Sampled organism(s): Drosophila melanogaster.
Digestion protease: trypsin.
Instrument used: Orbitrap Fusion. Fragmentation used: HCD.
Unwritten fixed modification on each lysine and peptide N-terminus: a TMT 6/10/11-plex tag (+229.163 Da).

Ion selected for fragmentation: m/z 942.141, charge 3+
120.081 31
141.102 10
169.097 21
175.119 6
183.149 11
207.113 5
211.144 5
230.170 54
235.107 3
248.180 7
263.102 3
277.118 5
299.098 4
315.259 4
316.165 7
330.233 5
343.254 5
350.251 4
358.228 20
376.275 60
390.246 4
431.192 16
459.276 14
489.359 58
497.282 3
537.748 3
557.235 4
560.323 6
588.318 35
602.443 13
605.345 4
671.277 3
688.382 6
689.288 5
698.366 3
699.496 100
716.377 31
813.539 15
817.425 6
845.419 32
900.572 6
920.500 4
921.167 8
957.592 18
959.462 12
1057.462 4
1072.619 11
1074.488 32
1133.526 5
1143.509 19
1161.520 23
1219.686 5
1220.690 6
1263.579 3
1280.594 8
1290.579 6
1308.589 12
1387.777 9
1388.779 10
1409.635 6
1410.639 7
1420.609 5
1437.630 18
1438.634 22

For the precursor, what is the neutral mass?
The neutral mass is 2823.401 Da, from (m/z − 1.00728) × 3.

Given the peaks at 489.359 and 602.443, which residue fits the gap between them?
Here the gap is 113.084, a match for leucine or isoleucine (L/I) with its residue mass of 113.084.

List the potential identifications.
  QTEQENDSFEPAFDGSNPILK	secure

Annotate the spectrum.
699.496	y4
376.275	y1
489.359	y2
230.170	tag ion
588.318	b3
1074.488	b7
845.419	b5
120.081	immonium F
716.377	b4
1161.520	b8
1438.634	b10 iso1
169.097	int. PA
358.228	b1
1143.509	b8-H2O
957.592	y7
1437.630	b10
431.192	int. PAFD
813.539	y5
459.276	b2
602.443	y3
1308.589	b9
959.462	b6
1072.619	y8
183.149	int. PI-CO
141.102	int. PA-CO
1388.779	y11 iso1
1387.777	y11
1280.594	a9
1410.639	a10 iso1
316.165	int. PAF
688.382	a4
817.425	a5
560.323	a3
900.572	y6
1409.635	a10
1290.579	b9-H2O
1220.690	y9 iso1
1219.686	y9
207.113	int. SF-CO
211.144	int. PI
277.118	int. FE
1420.609	b10-NH3
1133.526	a8
330.233	a1
1057.462	b7-NH3
350.251	y4++
263.102	int. FD
235.107	int. SF
698.366	b4-H2O

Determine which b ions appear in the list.
b1, b2, b3, b4, b5, b6, b7, b8, b9 and b10.

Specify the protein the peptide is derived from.
Fiery mountain, isoform D (fmt, M9PEH8), residues 238 to 258.